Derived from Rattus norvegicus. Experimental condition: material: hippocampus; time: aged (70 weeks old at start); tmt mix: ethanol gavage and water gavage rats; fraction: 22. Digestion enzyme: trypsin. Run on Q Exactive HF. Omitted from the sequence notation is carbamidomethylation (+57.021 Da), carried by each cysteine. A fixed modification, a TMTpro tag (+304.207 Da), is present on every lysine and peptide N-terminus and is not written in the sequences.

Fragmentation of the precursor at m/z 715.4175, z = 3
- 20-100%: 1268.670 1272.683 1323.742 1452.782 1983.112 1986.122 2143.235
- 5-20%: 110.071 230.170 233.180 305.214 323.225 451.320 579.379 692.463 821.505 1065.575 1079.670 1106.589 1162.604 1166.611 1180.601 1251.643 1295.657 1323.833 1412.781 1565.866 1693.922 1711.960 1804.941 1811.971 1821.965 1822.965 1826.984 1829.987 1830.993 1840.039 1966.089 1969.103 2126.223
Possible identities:
1) QKVDEDEIQK - very strong
Modified residues: only the fixed ones
Elemental formula: C75[13C]21H161N17[15N]6O30
Calculated mass: 2143.2306 Da
Error: +0.0 ppm
Explained intensity: 25%
Bond coverage: 7 of 9
Precursor neutral mass: 2143.231 Da
Fragment assignments:
1452.78,b(7)
1323.74,b(6)
1079.67,b(4)
451.32,y(1)
579.38,y(2)
1565.87,b(8)
1065.58,y(6)
821.51,y(4)
305.21,whole tag
1693.92,b(9)
1180.60,y(7)
692.46,y(3)
1711.96,y(9)